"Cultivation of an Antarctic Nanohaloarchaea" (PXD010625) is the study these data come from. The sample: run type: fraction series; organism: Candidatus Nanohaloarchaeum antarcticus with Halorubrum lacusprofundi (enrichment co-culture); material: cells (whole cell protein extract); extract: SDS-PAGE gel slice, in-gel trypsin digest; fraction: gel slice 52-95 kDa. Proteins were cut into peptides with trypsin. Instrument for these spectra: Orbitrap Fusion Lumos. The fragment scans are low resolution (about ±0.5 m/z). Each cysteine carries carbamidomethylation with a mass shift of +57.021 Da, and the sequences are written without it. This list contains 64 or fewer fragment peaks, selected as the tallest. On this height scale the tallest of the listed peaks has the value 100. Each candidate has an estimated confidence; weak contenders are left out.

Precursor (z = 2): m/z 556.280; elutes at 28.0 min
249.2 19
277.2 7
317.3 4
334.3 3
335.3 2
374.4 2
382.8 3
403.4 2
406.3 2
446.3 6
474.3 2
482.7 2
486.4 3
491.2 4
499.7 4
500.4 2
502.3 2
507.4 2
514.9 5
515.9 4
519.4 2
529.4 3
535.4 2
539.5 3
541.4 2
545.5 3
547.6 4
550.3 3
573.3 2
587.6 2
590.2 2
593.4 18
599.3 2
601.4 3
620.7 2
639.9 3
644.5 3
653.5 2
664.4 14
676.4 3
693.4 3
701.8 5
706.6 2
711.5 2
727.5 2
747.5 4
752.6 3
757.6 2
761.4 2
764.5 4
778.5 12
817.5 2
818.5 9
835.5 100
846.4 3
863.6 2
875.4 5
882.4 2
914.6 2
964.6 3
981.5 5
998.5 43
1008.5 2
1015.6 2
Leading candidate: IYGNAFEAAR
P(correct): 0.99
Close rivals: -
Modified residues: none; Calculated mass: 1110.5458 Da; Explained intensity: 66%; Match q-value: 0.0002; Residues the ladder does not order: A8-R10
Peak labels: {"a2": 249.2, "b2": 277.2, "y3": 317.3, "b3": 334.3, "y4": 446.3, "b5-NH3": 502.3, "b5": 519.4, "y5": 593.4, "y6": 664.4, "y7-NH3": 761.4, "y7": 778.5, "y8-H2O": 817.5, "y8-NH3": 818.5, "y8": 835.5, "y9-NH3": 981.5, "y9": 998.5}